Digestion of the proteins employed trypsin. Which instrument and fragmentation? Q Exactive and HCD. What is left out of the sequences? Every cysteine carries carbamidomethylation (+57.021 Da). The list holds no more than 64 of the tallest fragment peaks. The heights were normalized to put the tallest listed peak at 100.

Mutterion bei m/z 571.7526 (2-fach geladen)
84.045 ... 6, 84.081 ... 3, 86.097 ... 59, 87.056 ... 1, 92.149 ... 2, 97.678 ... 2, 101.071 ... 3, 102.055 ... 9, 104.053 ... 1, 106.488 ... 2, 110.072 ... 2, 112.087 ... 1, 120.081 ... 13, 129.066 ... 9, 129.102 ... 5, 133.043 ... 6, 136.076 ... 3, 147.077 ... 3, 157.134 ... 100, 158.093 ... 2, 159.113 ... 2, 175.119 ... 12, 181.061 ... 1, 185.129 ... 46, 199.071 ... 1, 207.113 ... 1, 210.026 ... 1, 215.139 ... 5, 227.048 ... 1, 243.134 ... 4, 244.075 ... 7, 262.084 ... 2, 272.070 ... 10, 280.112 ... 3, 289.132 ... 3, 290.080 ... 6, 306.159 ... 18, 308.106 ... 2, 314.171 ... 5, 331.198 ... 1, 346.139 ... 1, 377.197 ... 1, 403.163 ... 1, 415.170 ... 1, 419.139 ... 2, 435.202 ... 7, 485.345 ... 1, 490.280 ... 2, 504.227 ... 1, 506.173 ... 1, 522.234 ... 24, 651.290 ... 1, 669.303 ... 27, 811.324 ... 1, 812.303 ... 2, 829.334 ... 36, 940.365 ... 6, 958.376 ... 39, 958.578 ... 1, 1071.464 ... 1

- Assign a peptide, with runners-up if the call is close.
  ALECFSEMR [very strong, 99%]

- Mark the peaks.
  84.045 = imm E-H2O; 86.097 = imm L/I; 102.055 = imm E; 104.053 = imm M; 112.087 = imm R-NH3; 120.081 = imm F; 133.043 = imm C(cam); 157.134 = a2; 158.093 = y1-NH3; 175.119 = y1; 185.129 = b2; 215.139 = LE-CO internal; 243.134 = LE internal; 262.084 = EC-CO internal; 272.070 = EC-H2O internal; 280.112 = CF-CO internal; 289.132 = y2-NH3; 290.080 = EC internal; 306.159 = y2; 308.106 = CF internal; 314.171 = b3; 403.163 = LEC internal; 415.170 = y6^2; 435.202 = y3; 504.227 = y4-H2O; 522.234 = y4; 651.290 = y5-H2O; 669.303 = y5; 811.324 = y6-H2O; 812.303 = y6-NH3; 829.334 = y6; 940.365 = y7-H2O; 958.376 = y7; 1071.464 = y8

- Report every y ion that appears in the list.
  y1, y2, y3, y4, y5, y6, y7 and y8.

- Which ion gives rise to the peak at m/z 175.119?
  m/z 175.119 represents y1, namely the last residue (R), charge 1+.